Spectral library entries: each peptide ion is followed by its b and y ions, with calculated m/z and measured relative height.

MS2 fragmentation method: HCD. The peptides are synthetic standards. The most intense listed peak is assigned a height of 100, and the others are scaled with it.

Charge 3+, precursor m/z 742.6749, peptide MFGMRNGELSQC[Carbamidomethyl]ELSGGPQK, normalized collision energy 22
(147.113, 14) y1
(275.171, 3) y2
(279.116, 22) b2
(336.138, 3) b3
(372.224, 13) y3
(429.246, 13) y4
(462.197, 11) b8 2+
(486.267, 35) y5
(488.232, 25) y9 2+
(518.739, 15) b9 2+
(552.261, 26) y10 2+
(562.255, 15) b10 2+
(573.299, 68) y6
(595.777, 23) y11 2+
(623.279, 4) b5
(626.284, 25) b11 2+
(652.319, 14) y12 2+
(686.383, 42) y7
(706.299, 31) b12 2+
(770.821, 37) b13 2+
(815.426, 44) y8
(827.363, 24) b14 2+
(870.879, 15) b15 2+
(880.423, 8) y16 2+
(899.389, 8) b16 2+
(923.386, 19) b8
(927.900, 10) b17 2+
(974.454, 65) y18 2+
(975.456, 100) y9
(1036.470, 31) b9
(1040.456, 14) b19 2+
(1047.988, 16) y19 2+
(1103.515, 14) y10
(1123.502, 16) b10
(1190.547, 13) y11
(1251.561, 12) b11

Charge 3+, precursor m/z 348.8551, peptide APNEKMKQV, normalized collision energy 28
(118.086, 16) y1
(246.145, 23) y2
(374.240, 15) y3
(438.734, 33) y7 2+
(487.260, 100) y8 2+
(505.280, 13) y4
(633.375, 26) y5
(762.418, 17) y6
(876.461, 40) y7

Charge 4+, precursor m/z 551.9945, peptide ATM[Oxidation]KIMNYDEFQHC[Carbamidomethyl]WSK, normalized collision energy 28
(147.113, 24) y1
(173.092, 43) b2
(234.145, 18) y2
(359.160, 9) y5 2+
(420.224, 5) y3
(448.222, 3) b4
(496.724, 17) y7 2+
(580.255, 21) y4
(618.759, 55) y9 2+
(629.284, 11) y14 3+
(678.295, 100) y15 3+
(700.290, 30) y10 2+
(711.978, 43) y16 3+
(717.314, 29) y5
(757.312, 26) y11 2+
(822.832, 18) y12 2+
(845.372, 13) y6
(879.374, 22) y13 2+
(943.422, 5) y14 2+
(992.441, 4) y7
(1236.510, 4) y9

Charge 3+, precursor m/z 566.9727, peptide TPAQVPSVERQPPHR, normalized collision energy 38
(175.119, 33) y1
(199.108, 15) b2
(270.145, 8) b3
(395.725, 7) y6 2+
(398.203, 10) b4
(409.231, 3) y3
(460.246, 2) y7 2+
(497.272, 1) b5
(506.283, 18) y4
(509.781, 2) y8 2+
(533.288, 3) b10 2+
(553.297, 5) y9 2+
(601.823, 100) y10 2+
(634.342, 8) y5
(651.357, 41) y11 2+
(715.387, 48) y12 2+
(750.905, 84) y13 2+
(799.432, 10) y14 2+
(1202.639, 3) y10

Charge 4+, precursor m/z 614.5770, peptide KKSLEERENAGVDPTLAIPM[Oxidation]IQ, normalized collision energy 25
(129.102, 3) b2 2+
(147.076, 36) y1
(260.160, 16) y2
(486.251, 10) b13 3+
(504.249, 100) y4
(518.602, 4) b14 3+
(552.285, 11) b15 3+
(589.979, 10) b16 3+
(593.315, 2) b10 2+
(613.658, 25) b17 3+
(617.333, 19) y5
(621.826, 3) b11 2+
(651.353, 4) b18 3+
(671.360, 10) b12 2+
(683.704, 1) b19 3+
(688.370, 9) y6
(728.873, 45) b13 2+
(732.716, 4) b20 3+
(770.411, 2) b21 3+
(777.400, 5) b14 2+
(801.454, 5) y7
(827.923, 55) b15 2+
(870.951, 2) y16 2+
(884.465, 17) b16 2+
(919.984, 48) b17 2+
(976.526, 22) b18 2+
(1098.570, 2) b20 2+

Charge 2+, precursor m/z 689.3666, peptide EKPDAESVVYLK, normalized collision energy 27
(147.113, 8) y1
(258.145, 6) b2
(260.197, 6) y2
(423.260, 7) y3
(470.225, 2) b4
(522.329, 4) y4
(541.262, 1) b5
(560.798, 62) y10 2+
(621.397, 2) y5
(624.845, 10) y11 2+
(708.429, 7) y6
(837.472, 5) y7
(856.405, 1) b8
(908.509, 9) y8
(955.473, 3) b9
(1023.536, 6) y9
(1118.536, 2) b10
(1120.589, 100) y10
(1231.620, 2) b11

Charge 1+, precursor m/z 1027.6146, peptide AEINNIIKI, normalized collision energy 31
(201.087, 14) b2
(260.197, 20) y2
(314.171, 15) b3
(373.281, 12) y3
(428.214, 17) b4
(486.365, 5) y4
(542.257, 84) b5
(600.408, 10) y5
(655.341, 100) b6
(714.451, 13) y6
(768.425, 12) b7
(827.535, 7) y7

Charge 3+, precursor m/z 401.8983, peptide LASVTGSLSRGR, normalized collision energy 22
(185.128, 11) b2
(272.160, 1) b3
(366.709, 3) y7 2+
(417.233, 15) y8 2+
(466.767, 8) y9 2+
(510.283, 100) y10 2+
(545.802, 36) y11 2+

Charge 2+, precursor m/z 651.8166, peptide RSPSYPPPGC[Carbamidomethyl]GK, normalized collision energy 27
(591.289, 100) b5
(615.292, 33) y6
(688.341, 33) b6
(712.345, 100) y7

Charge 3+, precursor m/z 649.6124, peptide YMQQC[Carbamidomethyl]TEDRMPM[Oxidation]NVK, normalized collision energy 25
(147.113, 3) y1
(246.181, 1) y2
(295.111, 15) b2
(423.170, 4) b3
(503.744, 4) y8 2+
(551.228, 1) b4
(568.265, 4) y9 2+
(604.312, 4) y5
(618.789, 13) y10 2+
(672.263, 1) b10 2+
(698.805, 24) y11 2+
(735.353, 1) y6
(762.834, 41) y12 2+
(794.307, 1) b12 2+
(826.863, 100) y13 2+
(892.383, 28) y14 2+
(1396.602, 1) y11